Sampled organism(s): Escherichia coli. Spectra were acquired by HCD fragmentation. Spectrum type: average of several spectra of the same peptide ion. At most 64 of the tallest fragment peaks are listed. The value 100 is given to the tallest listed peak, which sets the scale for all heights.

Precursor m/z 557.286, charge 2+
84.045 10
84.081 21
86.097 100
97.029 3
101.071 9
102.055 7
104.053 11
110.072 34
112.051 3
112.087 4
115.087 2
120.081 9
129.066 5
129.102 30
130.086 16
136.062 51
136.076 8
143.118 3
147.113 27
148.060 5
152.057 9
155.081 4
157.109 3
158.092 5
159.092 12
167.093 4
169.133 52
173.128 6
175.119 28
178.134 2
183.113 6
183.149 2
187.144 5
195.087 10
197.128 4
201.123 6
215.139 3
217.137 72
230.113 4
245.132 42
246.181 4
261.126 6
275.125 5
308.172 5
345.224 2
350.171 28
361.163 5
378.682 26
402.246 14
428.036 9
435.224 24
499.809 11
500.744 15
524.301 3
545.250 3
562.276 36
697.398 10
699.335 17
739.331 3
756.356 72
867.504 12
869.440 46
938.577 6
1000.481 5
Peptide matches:
1. LMIGHC[Carbamidomethyl]GGLR [firm, 99%]
Formula: C46H80N16O12S2 | Calculated mass: 1112.5583 Da | Bonds covered: 8 of 9 | Species: Escherichia coli
Peak labels:
86.097,immonium L/I
104.053,immonium M
110.072,immonium H
112.087,immonium R-NH3
157.109,y1-H2O
158.092,y1-NH3
167.093,int GH-CO
175.119,y1
195.087,int GH
217.137,a2
245.132,b2
308.172,int IGH
345.224,y3
350.171,y6++
378.682,y7++
402.246,y4
435.224,y8++
500.744,y9++
545.250,y5-NH3
562.276,y5
699.335,y6
739.331,y7-NH3
756.356,y7
869.440,y8
1000.481,y9